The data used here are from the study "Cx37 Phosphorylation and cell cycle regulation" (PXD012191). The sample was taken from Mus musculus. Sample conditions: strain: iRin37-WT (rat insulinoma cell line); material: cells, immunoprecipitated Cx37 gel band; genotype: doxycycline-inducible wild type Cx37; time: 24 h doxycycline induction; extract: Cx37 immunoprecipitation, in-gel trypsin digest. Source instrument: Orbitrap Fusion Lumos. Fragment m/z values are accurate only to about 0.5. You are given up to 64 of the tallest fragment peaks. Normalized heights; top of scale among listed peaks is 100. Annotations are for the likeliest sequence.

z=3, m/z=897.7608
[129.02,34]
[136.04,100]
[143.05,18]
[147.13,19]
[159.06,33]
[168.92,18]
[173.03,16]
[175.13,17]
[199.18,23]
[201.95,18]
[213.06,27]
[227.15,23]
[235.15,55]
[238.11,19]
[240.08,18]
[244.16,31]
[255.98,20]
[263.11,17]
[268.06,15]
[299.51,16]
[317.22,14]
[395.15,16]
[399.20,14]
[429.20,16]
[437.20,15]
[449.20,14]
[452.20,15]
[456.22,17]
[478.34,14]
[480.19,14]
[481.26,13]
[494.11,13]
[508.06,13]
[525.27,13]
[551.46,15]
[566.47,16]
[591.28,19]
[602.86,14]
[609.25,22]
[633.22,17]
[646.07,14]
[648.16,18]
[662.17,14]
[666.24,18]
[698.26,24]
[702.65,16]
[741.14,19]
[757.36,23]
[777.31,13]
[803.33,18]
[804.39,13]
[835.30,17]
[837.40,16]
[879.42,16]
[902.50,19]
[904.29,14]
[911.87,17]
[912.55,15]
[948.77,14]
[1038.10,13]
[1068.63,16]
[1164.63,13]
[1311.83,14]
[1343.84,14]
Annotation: no ion series assigned
Candidate sequences: no reliable match